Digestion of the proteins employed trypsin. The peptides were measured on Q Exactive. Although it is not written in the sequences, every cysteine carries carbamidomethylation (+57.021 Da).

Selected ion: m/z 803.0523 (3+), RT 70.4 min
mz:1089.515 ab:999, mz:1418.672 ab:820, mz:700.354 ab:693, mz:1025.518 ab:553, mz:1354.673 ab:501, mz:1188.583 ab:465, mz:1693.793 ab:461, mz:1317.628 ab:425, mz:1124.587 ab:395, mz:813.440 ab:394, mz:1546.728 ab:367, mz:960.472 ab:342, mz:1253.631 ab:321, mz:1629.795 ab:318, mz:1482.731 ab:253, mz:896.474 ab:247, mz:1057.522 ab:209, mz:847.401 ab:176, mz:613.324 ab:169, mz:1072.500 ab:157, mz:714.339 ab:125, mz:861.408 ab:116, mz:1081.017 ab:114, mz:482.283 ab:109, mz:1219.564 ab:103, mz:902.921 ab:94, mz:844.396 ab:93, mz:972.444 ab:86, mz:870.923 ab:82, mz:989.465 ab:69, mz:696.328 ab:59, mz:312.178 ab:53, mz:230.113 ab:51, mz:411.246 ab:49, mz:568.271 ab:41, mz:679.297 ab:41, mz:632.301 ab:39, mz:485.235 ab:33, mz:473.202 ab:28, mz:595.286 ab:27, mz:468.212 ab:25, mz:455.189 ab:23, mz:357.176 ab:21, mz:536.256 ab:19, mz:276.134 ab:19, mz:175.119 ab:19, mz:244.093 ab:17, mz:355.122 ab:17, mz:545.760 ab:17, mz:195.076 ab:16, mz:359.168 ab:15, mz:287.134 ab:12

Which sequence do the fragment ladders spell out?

Given a precursor m/z of 803.0523 and a charge of 3+, the neutral mass equals 2406.135 Da.

With water plus a proton (19.018) as the starting point, the y ladder from the C-terminus reads:
y1 175.119: +156.101 = R
y2 312.178: +137.059 = H
y3 411.246: +99.068 = V
y4 482.283: +71.037 = A
y5 613.324: +131.041 = M
y6 700.354: +87.030 = S
y7 813.440: +113.086 = L/I
y8 960.472: +147.032 = M(+15.99)
y9 1089.515: +129.043 = E
y10 1188.583: +99.068 = V
y11 1317.628: +129.045 = E
y12 1418.672: +101.044 = T
y13 1546.728: +128.056 = Q
y14 1693.793: +147.065 = F
Difference between MH+ and the last y ion: 713.35 = an unread stretch

From the N-terminus, the b series, with one proton (1.007) as its origin:
b2 230.113: +229.106 = possibly Q + T
b3 287.134: +57.021 = G
b? 473.202: +186.068 = possibly W, or A + D, or E + G
b? 714.339: +241.137 = possibly L/I + Q
b? 861.408: +147.069 = F
b? 989.465: +128.057 = Q
b? 1219.564: +230.099 = possibly E + T, or M + V

What the steps support is (229.106 Da)G(186.068 Da)(241.137 Da)FQTEVEM(+15.99)LSMAVHR; they leave the rest open. I and L are not distinguished.

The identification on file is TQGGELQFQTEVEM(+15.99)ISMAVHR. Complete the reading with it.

229.106: TQ, 229.106 by calculation
186.068: GE, 186.064 by calculation
241.137: LQ, 241.143 by calculation
The peptide's calculated mass is 2406.131 Da.

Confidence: 99%
Explained peaks: 175.12 y1, 312.18 y2, 411.25 y3, 482.28 y4, 613.32 y5, 700.35 y6, 813.44 y7, 960.47 y8, 1089.52 y9, 1188.58 y10, 1317.63 y11, 1418.67 y12, 1546.73 y13, 1693.79 y14, 847.40 y14^2, 230.11 b2, 287.13 b3, 473.20 b5, 714.34 b7, 861.41 b8, 989.47 b9, 1219.56 b11, 896.47 y8-CH4SO, 1025.52 y9-CH4SO, 536.26 y9-H2O^2, 1124.59 y10-CH4SO, 1253.63 y11-CH4SO, 1354.67 y12-CH4SO, 1482.73 y13-CH4SO, 1629.80 y14-CH4SO, 902.92 y15-NH3^2, 455.19 b5-H2O, 568.27 b6-H2O, 696.33 b7-H2O, 972.44 b9-NH3, 1072.50 b10-H2O, 244.09 internal GGE, 276.13 internal QF, 357.18 internal GGEL